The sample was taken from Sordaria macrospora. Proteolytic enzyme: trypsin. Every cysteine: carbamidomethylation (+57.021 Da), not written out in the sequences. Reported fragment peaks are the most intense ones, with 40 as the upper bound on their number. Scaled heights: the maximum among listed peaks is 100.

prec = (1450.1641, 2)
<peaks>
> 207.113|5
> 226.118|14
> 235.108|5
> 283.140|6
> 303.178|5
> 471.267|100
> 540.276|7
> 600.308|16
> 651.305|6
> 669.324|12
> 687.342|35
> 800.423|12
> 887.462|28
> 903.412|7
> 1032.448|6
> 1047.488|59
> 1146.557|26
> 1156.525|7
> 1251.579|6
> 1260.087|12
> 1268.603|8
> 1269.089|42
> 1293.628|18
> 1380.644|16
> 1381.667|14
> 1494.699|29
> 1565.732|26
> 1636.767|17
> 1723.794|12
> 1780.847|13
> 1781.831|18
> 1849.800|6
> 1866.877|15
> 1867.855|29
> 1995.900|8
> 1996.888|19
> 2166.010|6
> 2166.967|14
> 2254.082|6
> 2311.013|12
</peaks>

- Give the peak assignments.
  y2 303.178, y4 471.267, y5 600.308, y6 687.342, y7 800.423, y8 887.462, y9 1047.488, y10 1146.557, y11 1293.628, y12 1380.644, y13 1494.699, y14 1565.732, y15 1636.767, y16 1723.794, y17 1780.847, y18 1867.855, y19 1996.888, y21 2166.967, y25++ 1268.603, b2 235.108, b9 903.412, b10 1032.448, y6-H2O 669.324, y25-NH3++ 1260.087, a2 207.113, int(PQ) 226.118, int(PQG) 283.140, int(PQGSGL) 540.276

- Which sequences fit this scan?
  {"SFEPQGSGLESGSAANSFVCSLSEPAQR": "very strong"}

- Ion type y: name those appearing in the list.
  y2, y4, y5, y6, y7, y8, y9, y10, y11, y12, y13, y14, y15, y16, y17, y18, y19, y21 and y25.

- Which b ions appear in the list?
  b2, b9 and b10.